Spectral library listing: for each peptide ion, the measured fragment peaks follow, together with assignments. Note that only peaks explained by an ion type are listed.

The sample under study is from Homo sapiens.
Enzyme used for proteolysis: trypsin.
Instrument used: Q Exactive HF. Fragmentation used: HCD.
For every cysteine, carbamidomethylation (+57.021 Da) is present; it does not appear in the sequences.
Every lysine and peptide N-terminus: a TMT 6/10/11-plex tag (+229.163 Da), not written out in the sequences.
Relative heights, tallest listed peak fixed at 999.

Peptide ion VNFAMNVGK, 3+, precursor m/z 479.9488
120.081	436	immonium F
186.124	107	internal-NV-CO
214.118	15	internal-NV
230.170	498	tag ion
246.091	48	internal-MN
262.119	14	internal-NF
301.244	131	a1+
329.238	224	b1+
333.155	11	internal-NFA
376.276	186	y1+
415.286	77	a2+
433.297	999	y2+
443.281	875	b2+
514.356	10	y3-H2O+
532.366	157	y3+
562.355	537	a3+
590.350	818	b3+
629.382	109	y4-NH3+
633.392	148	a4+
644.360	14	b4-NH3+
646.409	104	y4+
661.387	675	b4+
760.422	54	y5-NH3+
764.433	35	a5+
777.449	19	y5+
792.428	141	b5+
878.475	26	a6+
906.471	90	b6+
Match confidence: 99%